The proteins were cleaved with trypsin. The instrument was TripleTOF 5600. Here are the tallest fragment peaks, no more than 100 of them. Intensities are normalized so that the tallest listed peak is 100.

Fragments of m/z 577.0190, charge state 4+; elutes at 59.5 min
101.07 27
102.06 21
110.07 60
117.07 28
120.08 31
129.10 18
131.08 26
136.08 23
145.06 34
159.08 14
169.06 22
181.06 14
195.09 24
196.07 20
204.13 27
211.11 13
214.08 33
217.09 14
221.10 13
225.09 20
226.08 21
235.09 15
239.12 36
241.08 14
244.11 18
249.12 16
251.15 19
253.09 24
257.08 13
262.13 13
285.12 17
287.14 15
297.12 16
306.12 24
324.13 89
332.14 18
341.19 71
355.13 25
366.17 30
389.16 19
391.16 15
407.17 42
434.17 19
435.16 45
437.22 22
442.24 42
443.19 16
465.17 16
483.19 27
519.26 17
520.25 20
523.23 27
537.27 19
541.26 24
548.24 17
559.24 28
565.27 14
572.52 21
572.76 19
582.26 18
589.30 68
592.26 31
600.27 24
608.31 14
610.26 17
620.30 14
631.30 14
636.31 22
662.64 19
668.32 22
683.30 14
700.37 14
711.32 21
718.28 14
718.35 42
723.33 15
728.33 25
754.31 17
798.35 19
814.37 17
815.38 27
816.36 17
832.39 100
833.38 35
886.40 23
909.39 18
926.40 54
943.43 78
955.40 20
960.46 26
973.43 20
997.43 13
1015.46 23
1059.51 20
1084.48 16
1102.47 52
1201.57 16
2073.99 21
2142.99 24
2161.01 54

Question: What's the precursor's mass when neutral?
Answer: Take the m/z, subtract 1.00728, multiply what remains by 4, and you get 2304.047 Da.

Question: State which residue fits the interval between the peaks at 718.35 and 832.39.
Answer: Spacing 114.04 -> asparagine (N), residue mass 114.04.

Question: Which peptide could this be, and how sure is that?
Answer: GSSAQADHIYSEVQNEFTHGK (near certain)

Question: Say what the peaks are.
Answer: 832.39 y7 | 324.13 internal ADH | 943.43 y8-NH3 | 341.19 y3 | 589.30 y5 | 110.07 imm H | 2161.01 y19 | 442.24 y4 | 718.35 y6 | 145.06 b2 | 214.08 b3-H2O | 120.08 imm F | 117.07 a2 | 559.24 b11++ | 204.13 y2 | 815.38 y7-NH3 | 960.46 y8 | 728.33 b14-H2O++ | 2142.99 y19-H2O | 668.32 y17+++ | 437.22 internal ADHI | 572.52 precursor-H2O++++ | 711.32 y12-NH3++ | 2073.99 y18 | 1059.51 y9 | 572.76 precursor-NH3++++ | 754.31 b8 | 285.12 b4-H2O | 814.37 y7-H2O | 391.16 internal NEF | 287.14 internal SAQ

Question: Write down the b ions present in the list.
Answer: b2, b8 and b11.

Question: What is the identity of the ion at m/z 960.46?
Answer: At m/z 960.46 the ion is y8, which denotes the last 8 residues (QNEFTHGK), charge 1+.

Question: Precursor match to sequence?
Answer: Error in ppm: +2.7 (calculated m/z 577.0175).

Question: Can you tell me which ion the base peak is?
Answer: The ion y7 accounts for m/z 832.39: the last 7 residues (NEFTHGK), charge 1+.